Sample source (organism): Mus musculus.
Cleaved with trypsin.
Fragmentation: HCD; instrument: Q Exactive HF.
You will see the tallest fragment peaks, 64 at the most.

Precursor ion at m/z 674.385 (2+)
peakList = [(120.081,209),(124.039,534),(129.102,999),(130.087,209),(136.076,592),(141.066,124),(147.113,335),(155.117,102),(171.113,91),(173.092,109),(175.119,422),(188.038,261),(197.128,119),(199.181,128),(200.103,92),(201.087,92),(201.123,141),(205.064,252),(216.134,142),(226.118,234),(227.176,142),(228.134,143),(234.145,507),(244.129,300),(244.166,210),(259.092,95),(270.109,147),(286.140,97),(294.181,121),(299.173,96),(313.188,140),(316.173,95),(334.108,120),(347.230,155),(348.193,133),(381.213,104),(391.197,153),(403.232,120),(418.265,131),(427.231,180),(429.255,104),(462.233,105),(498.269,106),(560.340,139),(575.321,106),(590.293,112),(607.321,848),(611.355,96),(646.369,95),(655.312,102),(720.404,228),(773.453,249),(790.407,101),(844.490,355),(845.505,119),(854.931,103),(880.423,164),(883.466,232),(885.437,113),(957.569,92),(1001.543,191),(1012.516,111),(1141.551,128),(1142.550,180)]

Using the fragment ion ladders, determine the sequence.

The neutral mass is 1346.755 Da for the 2+ precursor at m/z 674.385.

The y ions, taken from the C-terminus, build up from water plus a proton (19.018):
y1 147.113: +128.095 = K
y2 234.145: +87.032 = S
y3 347.230: +113.085 = L/I
y4 418.265: +71.035 = A
y6 560.340: +142.075 = perhaps A + A
y? 773.453: +213.113 = a gap that fits G + R, or N + V (order open)
y? 844.490: +71.037 = A
y? 957.569: +113.079 = L/I
Step from the last y ion to MH+: 390.19 = an unread stretch

b ions read from the N-terminal end; the starting point is a proton (1.007):
b2 244.129: +243.122 = a gap that fits D + K, or R + S (order open)
b3 391.197: +147.068 = F
b5 575.321: +184.124 = a gap that fits A + L/I (order open)
b? 1001.543: +426.222 = an unread stretch
End of the b ladder to MH+ - H2O: 328.21 = an unread stretch

Putting the steps together: [gap 243.122]FLA[gap 213.113][gap 142.075]ALSK. This is not a full sequence. I and L are not distinguished.

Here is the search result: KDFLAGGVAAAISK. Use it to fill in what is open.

KD accounts for the 243.122 gap (calc. 243.122).
GGV accounts for the 213.113 gap (calc. 213.111).
AA accounts for the 142.075 gap (calc. 142.074).
Peptide mass: 1346.756 Da (calculated).

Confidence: very strong
Identified fragments: {"120.081": "imm(F)", "129.102": "y1-H2O", "130.087": "y1-NH3", "147.113": "y1", "216.134": "a2", "226.118": "b2-H2O", "228.134": "internal GVA", "234.145": "y2", "244.129": "b2", "299.173": "internal LAGG", "313.188": "internal VAAA", "347.230": "y3", "391.197": "b3", "418.265": "y4", "560.340": "y6", "575.321": "b5", "773.453": "y9", "844.490": "y10", "957.569": "y11", "1001.543": "b11"}